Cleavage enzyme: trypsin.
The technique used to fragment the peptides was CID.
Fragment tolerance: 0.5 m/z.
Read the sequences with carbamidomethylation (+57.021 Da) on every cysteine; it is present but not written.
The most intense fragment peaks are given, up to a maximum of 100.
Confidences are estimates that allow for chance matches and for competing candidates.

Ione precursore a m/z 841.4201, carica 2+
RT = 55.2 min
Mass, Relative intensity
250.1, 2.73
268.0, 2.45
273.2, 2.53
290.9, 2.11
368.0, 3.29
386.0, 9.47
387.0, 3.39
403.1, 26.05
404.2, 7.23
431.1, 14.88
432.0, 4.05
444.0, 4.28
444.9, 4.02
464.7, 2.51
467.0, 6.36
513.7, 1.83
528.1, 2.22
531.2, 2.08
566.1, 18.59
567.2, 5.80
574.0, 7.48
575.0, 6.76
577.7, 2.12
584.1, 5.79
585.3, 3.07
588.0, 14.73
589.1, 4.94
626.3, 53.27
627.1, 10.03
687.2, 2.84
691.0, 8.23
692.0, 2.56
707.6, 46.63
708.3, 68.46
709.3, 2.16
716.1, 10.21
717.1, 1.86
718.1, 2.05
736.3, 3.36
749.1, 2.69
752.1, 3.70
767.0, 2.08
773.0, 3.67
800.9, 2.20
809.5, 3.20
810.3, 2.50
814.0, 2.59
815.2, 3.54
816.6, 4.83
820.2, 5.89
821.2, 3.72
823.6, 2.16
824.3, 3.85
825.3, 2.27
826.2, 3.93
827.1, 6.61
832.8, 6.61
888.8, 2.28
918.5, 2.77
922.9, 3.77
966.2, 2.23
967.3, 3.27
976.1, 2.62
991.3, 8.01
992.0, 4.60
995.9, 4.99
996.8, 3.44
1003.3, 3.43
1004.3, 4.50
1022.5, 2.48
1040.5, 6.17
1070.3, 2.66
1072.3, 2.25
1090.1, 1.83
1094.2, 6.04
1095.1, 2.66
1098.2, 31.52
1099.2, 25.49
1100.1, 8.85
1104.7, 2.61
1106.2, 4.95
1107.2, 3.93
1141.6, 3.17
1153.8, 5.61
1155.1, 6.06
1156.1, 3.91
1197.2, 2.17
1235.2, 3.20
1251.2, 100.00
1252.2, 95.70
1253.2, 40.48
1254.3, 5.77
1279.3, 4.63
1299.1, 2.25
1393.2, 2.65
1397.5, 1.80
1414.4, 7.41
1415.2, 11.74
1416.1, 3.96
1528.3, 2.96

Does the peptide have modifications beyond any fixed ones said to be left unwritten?
None to report.

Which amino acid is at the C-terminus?
Arginine (R)

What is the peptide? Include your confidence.
GPIYPYFQQGQLDR
Conf.: confident

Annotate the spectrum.
y10: 1251.2
y10 M+1: 1252.2
y11 2+: 708.3
y10 2+: 626.3
y3: 403.1
b4: 431.1
y5: 588.0
y6: 716.1
y3-NH3: 386.0
b6: 691.0
y8: 991.3
y11: 1414.4
y3 M+1: 404.2
b9: 1094.2
b7-H2O: 820.2
y5 M+1: 589.1
b11: 1279.3
b4 M+1: 432.0
y7-H2O: 826.2
b7-H2O M+1: 821.2
y3-NH3 M+1: 387.0
b9 M+1: 1095.1
b6 M+1: 692.0
b3: 268.0
b8: 966.2
b5: 528.1
y4: 531.2
y6 M+1: 717.1
y11-NH3: 1397.5

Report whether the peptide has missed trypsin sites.
No, none.